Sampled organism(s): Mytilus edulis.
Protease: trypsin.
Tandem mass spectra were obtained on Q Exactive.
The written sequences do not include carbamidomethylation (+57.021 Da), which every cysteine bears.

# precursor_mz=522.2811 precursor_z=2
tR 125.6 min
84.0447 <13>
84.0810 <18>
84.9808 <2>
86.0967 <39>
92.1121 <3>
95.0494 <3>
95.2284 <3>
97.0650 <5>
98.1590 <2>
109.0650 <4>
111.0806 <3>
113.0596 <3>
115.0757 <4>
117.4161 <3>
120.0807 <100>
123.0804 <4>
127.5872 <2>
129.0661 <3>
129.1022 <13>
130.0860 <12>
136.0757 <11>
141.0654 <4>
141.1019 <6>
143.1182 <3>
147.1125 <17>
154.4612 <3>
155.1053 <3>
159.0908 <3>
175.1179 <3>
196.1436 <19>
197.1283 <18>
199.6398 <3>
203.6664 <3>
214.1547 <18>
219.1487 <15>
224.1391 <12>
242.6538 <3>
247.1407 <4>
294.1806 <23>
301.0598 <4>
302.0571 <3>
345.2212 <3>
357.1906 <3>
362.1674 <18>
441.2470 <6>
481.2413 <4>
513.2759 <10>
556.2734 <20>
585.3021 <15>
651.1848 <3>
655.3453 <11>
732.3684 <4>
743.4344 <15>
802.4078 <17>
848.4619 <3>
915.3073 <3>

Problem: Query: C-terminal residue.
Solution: Lysine (K).

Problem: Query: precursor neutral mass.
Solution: 1042.548 Da [(m/z − 1.00728) × 2].

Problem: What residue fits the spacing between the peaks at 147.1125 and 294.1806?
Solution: Delta = 147.0681; match: phenylalanine (F) (residue mass 147.0684).

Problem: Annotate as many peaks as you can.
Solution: 84.0447: Imm-Q-NH3, 84.0810: Imm-K-NH3, 86.0967: Imm-L/I, 120.0807: Imm-F, 129.1022: y(1)-H2O, 130.0860: y(1)-NH3, 147.1125: y(1), 214.1547: a(2), 219.1487: internal-FV-CO, 224.1391: b(2)-H2O, 247.1407: internal-FV, 294.1806: y(2), 362.1674: internal-FVD, 441.2470: y(3), 513.2759: prec-H2O²⁺, 556.2734: y(4), 585.3021: b(5)-H2O, 655.3453: y(5), 732.3684: b(6)-H2O, 802.4078: y(6)

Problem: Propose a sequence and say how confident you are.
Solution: QLFVDFFK (confidence 99%)

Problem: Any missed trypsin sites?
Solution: None.

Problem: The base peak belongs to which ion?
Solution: m/z 120.0807 is labelled Imm-F, which refers to the immonium ion of phenylalanine.

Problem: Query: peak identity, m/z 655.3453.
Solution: You are looking at y(5) at m/z 655.3453, which corresponds to the last 5 residues (VDFFK), charge 1+.